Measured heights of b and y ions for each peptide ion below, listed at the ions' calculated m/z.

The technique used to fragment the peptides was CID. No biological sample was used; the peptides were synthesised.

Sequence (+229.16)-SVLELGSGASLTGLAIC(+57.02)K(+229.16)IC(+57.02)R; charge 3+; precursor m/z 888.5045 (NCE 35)
947.016, 100 "y16++"; 658.397, 86 "b4+"; 828.503, 82 "b6+"; 1124.621, 78 "y19++"; 771.481, 65 "b5+"; 1003.558, 61 "y17++";
965.522, 59 "y5+"; 874.989, 49 "y14++"; 1068.079, 47 "y18++"; 1174.156, 45 "y20++"; 529.355, 43 "b3+"; 710.902, 43 "y10++";
1245.197, 41 "b20++"; 846.479, 39 "y13++"; 1078.606, 35 "y6+"; 1319.749, 33 "y9+"; 1149.643, 31 "y7+"; 660.378, 29 "y9++";
1165.182, 27 "b19++"; 1420.797, 27 "y10+"; 1043.593, 24 "b9+"; 1130.625, 24 "b10+"; 810.960, 22 "y12++"; 416.271, 20 "b2+";
972.556, 20 "b8+"; 575.325, 18 "y7++"; 1108.640, 16 "b18++"; 317.202, 14 "b1+"; 335.150, 12 "y2+"; 631.867, 12 "y8++";
767.444, 12 "y11++"; 915.535, 12 "b7+"; 918.505, 12 "y15++"; 1243.710, 12 "b11+"; 1262.727, 12 "y8+"; 1401.779, 12 "b13+";
539.807, 10 "y6++"; 483.265, 8 "y5++"; 1533.881, 8 "y11+"; 1620.913, 8 "y12+"; 403.249, 6 "y4++"; 1514.863, 6 "b14+";
448.234, 4 "y3+"; 805.492, 4 "y4+"; 1585.900, 4 "b15+"; 1698.984, 4 "b16+"; 1691.950, 2 "y13+"; 1748.971, 2 "y14+";
1893.025, 2 "y16+"

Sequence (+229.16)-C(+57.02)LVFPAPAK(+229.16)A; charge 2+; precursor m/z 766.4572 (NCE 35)
783.493, 100 "y6+"; 602.353, 87 "b3+"; 749.422, 83 "b4+"; 930.561, 71 "y7+"; 615.403, 58 "y4+"; 503.285, 42 "b2+";
721.933, 29 "b9++"; 390.201, 26 "b1+"; 1029.629, 20 "y8+"; 917.512, 17 "b6+"; 1142.714, 12 "y9+"; 686.440, 11 "y5+";
447.313, 7 "y2+"; 846.474, 6 "b5+"; 343.724, 3 "y5++"; 518.350, 2 "y3+"; 1085.602, 2 "b8+"; 392.250, 1 "y6++"

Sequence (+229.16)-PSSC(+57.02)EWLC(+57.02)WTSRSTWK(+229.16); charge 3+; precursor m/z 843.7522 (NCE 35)
376.276, 100 "y1+"; 790.360, 95 "b5+"; 870.448, 81 "y11++"; 976.440, 76 "b6+"; 1077.490, 67 "b15++"; 750.435, 62 "y4+";
777.408, 57 "y10++"; 1089.524, 43 "b7+"; 562.355, 33 "y2+"; 663.403, 33 "y3+"; 1058.501, 33 "y14++"; 890.411, 29 "b12++";
720.866, 24 "y9++"; 1249.554, 24 "b8+"; 501.287, 19 "b3+"; 640.851, 19 "y8++"; 933.927, 19 "b13++"; 934.969, 19 "y12++";
984.451, 19 "b14++"; 1014.985, 19 "y13++"; 1094.616, 19 "y7+"; 414.255, 14 "b2+"; 547.811, 14 "y7++"; 661.318, 14 "b4+";
993.568, 14 "y6+"; 1102.017, 14 "y15++"; 375.721, 10 "y4++"; 906.536, 10 "y5+"; 1280.695, 10 "y8+"; 1435.634, 10 "b9+";
1553.810, 10 "y10+"; 497.288, 5 "y6++"; 1440.726, 5 "y9+"; 1536.681, 5 "b10+"

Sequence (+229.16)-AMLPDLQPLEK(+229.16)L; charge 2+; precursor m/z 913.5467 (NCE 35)
1281.762, 100 "y9+"; 847.999, 84 "b11++"; 545.332, 73 "b3+"; 757.412, 68 "b5+"; 828.539, 65 "y5+"; 1069.682, 59 "y7+";
432.248, 53 "b2+"; 763.447, 49 "y11++"; 998.554, 38 "b7+"; 489.360, 21 "y2+"; 870.496, 21 "b6+"; 301.207, 18 "b1+";
1394.846, 12 "y10+"; 618.402, 10 "y3+"; 1337.734, 10 "b10+"; 956.598, 9 "y6+"; 1525.886, 8 "y11+"; 641.384, 6 "y9++";
1184.709, 5 "y8+"; 697.926, 4 "y10++"; 1208.691, 4 "b9+"; 642.385, 3 "b4+"; 731.486, 3 "y4+"; 1095.607, 1 "b8+"

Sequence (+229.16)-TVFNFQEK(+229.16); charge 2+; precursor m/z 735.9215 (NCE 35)
1041.557, 100 "y6+"; 894.488, 67 "y5+"; 376.276, 65 "y1+"; 1095.567, 60 "b7+"; 430.286, 57 "b2+"; 1140.625, 54 "y7+";
691.398, 50 "b4+"; 331.218, 46 "b1+"; 577.355, 44 "b3+"; 633.377, 44 "y3+"; 780.445, 42 "y4+"; 505.318, 33 "y2+";
838.466, 32 "b5+"; 966.525, 32 "b6+"; 521.282, 4 "y6++"

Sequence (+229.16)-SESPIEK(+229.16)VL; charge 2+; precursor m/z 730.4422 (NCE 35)
664.895, 100 "b8++"; 615.361, 65 "b7++"; 927.608, 39 "y6+"; 1014.640, 35 "y7+"; 446.245, 34 "b2+"; 588.428, 26 "y3+";
533.277, 25 "b3+"; 872.456, 25 "b6+"; 1143.682, 10 "y8+"; 717.471, 9 "y4+"; 317.202, 8 "b1+"; 743.414, 8 "b5+";
830.555, 3 "y5+"; 464.307, 2 "y6++"; 630.330, 2 "b4+"; 1229.714, 1 "b7+"

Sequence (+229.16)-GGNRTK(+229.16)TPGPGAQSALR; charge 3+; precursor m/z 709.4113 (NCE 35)
976.558, 100 "b16++"; 920.016, 71 "b15++"; 953.516, 55 "y10+"; 884.497, 31 "b14++"; 840.981, 27 "b13++"; 664.396, 16 "b9++";
756.938, 14 "y13++"; 536.835, 12 "b6++"; 587.359, 12 "b7++"; 645.368, 12 "y6+"; 799.442, 12 "y8+"; 776.952, 8 "b12++";
856.464, 8 "y9+"; 1054.564, 8 "y11+"; 741.433, 6 "b11++"; 359.240, 4 "y3+"; 400.225, 4 "y8++"; 446.272, 4 "y4+";
477.262, 4 "y10++"; 574.331, 4 "y5+"; 635.885, 4 "b8++"; 834.989, 4 "y14++"; 892.010, 4 "y15++"; 1173.710, 4 "b7+";
458.256, 2 "b3+"; 702.389, 2 "y7+"

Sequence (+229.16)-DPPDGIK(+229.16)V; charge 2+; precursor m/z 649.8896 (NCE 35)
345.197, 100 "b1+"; 954.582, 96 "y7+"; 477.795, 47 "y7++"; 645.450, 31 "y4+"; 591.350, 22 "b7++"; 475.344, 11 "y2+";
760.477, 5 "y5+"; 857.529, 5 "y6+"; 429.268, 4 "y6++"; 442.250, 3 "b2+"; 654.330, 3 "b4+"; 588.428, 2 "y3+";
711.351, 2 "b5+"; 824.435, 2 "b6+"; 539.303, 1 "b3+"

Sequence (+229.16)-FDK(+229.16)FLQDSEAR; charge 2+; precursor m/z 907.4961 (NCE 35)
661.867, 100 "y9++"; 1352.761, 85 "b7+"; 462.231, 60 "y4+"; 492.266, 27 "b2+"; 1322.727, 25 "y9+"; 1568.836, 22 "b9+";
676.884, 16 "b7++"; 784.922, 11 "b9++"; 820.440, 10 "b10++"; 1639.873, 10 "b10+"; 965.469, 7 "y8+"; 719.380, 6 "y10++";
849.523, 6 "b3+"; 996.592, 6 "b4+"; 1109.676, 6 "b5+"; 1237.734, 6 "b6+"; 577.258, 5 "y5+"; 705.316, 5 "y6+";
1437.754, 5 "y10+"; 720.400, 4 "b8++"; 818.400, 4 "y7+"; 377.239, 3 "b1+"; 1439.793, 3 "b8+"; 619.371, 2 "b6++"

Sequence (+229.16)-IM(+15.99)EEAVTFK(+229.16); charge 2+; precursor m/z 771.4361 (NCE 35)
624.392, 100 "y3+"; 376.276, 59 "y1+"; 748.375, 59 "b4+"; 794.497, 56 "y5+"; 918.480, 45 "b6+"; 923.540, 43 "y6+";
343.254, 42 "b1+"; 723.460, 41 "y4+"; 523.344, 36 "y2+"; 1199.618, 30 "y8+"; 1052.583, 25 "y7+"; 819.412, 24 "b5+";
619.332, 22 "b3+"; 1019.528, 12 "b7+"; 1166.596, 11 "b8+"; 490.290, 9 "b2+"; 526.795, 5 "y7++"

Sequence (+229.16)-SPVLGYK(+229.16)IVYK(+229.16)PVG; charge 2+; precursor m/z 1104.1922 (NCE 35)
968.616, 100 "b11++"; 1066.676, 29 "b13++"; 946.095, 18 "y13++"; 1415.903, 12 "b9+"; 792.482, 8 "y5+"; 891.550, 8 "y6+";
1004.634, 8 "y7+"; 1017.142, 8 "b12++"; 1316.834, 8 "b8+"; 848.034, 7 "y11++"; 1203.750, 7 "b7+"; 1578.966, 7 "b10+";
1581.977, 7 "y10+"; 513.323, 6 "b3+"; 626.407, 6 "b4+"; 629.418, 6 "y4+"; 846.492, 6 "b6+"; 791.492, 5 "y10++";
658.921, 4 "b8++"; 683.429, 4 "b5+"; 708.455, 4 "b9++"; 789.987, 3 "b10++"; 1361.892, 3 "y8+"; 681.450, 2 "y8++";
762.981, 2 "y9++"; 897.568, 2 "y12++"; 1524.955, 2 "y9+"; 1695.061, 2 "y11+"; 1891.182, 2 "y13+"; 317.202, 1 "b1+";
414.255, 1 "b2+"

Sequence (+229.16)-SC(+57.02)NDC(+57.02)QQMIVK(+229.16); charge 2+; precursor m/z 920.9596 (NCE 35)
706.303, 100 "b4+"; 1135.616, 73 "y7+"; 376.276, 49 "y1+"; 475.344, 41 "y2+"; 1366.575, 40 "b9+"; 1465.644, 40 "b10+";
1253.491, 35 "b8+"; 1122.451, 30 "b7+"; 719.469, 23 "y4+"; 588.428, 22 "y3+"; 847.527, 15 "y5+"; 866.333, 14 "b5+";
994.392, 12 "b6+"; 591.276, 7 "b3+"; 1250.643, 7 "y8+"; 1364.686, 7 "y9+"; 477.233, 6 "b2+"; 975.586, 6 "y6+";
1524.717, 6 "y10+"; 317.202, 3 "b1+"

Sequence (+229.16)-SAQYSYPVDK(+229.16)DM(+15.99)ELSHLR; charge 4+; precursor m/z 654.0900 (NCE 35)
842.948, 100 "y12++"; 562.301, 63 "y12+++"; 929.457, 15 "b6+"; 616.656, 13 "y13+++"; 766.393, 12 "b5+"; 516.298, 10 "b3+";
924.480, 9 "y13++"; 744.888, 8 "y10++"; 794.422, 8 "y11++"; 930.466, 8 "b12++"; 679.361, 6 "b4+"; 901.456, 4 "y7+";
967.996, 4 "y14++"; 512.294, 3 "y4+"; 625.378, 3 "y5+"; 645.666, 3 "y14+++"; 687.374, 3 "y9++"; 388.239, 2 "b2+";
451.232, 2 "y7++"; 496.927, 2 "y10+++"; 700.021, 2 "y15+++"; 754.421, 2 "y6+"; 799.435, 2 "b10++"; 813.747, 2 "b17+++";
458.585, 1 "y9+++"; 776.052, 1 "b16+++"; 856.948, 1 "b11++"; 1049.527, 1 "y15++"